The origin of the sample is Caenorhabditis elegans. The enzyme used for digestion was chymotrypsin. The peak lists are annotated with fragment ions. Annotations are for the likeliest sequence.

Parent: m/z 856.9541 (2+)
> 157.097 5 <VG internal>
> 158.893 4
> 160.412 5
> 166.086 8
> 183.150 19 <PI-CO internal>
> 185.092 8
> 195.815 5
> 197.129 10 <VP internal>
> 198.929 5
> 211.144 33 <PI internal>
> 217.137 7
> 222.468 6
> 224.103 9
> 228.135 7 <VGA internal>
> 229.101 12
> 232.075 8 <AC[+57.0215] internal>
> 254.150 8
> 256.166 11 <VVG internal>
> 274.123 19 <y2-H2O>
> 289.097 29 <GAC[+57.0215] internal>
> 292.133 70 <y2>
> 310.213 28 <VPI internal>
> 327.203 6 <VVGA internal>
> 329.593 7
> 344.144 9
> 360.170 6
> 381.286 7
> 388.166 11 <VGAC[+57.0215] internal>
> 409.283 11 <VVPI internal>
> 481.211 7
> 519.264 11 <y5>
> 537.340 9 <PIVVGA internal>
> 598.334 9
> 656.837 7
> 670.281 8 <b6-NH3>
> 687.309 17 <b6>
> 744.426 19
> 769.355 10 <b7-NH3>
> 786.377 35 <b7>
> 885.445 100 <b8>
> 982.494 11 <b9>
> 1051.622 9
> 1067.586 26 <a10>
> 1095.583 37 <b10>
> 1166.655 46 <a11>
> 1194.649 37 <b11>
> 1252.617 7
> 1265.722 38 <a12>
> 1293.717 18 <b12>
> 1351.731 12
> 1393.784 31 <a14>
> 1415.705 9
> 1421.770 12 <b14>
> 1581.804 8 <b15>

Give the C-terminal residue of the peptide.
Leucine or isoleucine (L/I).

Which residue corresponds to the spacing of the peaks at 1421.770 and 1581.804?
Here the gap is 160.034, a match for cysteine (C) with carbamidomethylation with its residue mass of 160.031.

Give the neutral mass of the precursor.
It is 1711.894 Da, since (m/z − 1.00728) × 2 gives that value.

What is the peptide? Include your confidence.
{"DARTNEVVPIVVGAC[+57.0215]L": "almost certain"}

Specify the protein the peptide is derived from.
LAMP family protein lmp-1 (lmp-1, Q11117), residues 196 to 211.

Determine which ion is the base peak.
mz=885.445; ion=b8; description=the first 8 residues (DARTNEVV), charge 1+

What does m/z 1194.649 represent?
Peak m/z 1194.649 -> b11: the first 11 residues (DARTNEVVPIV), charge 1+.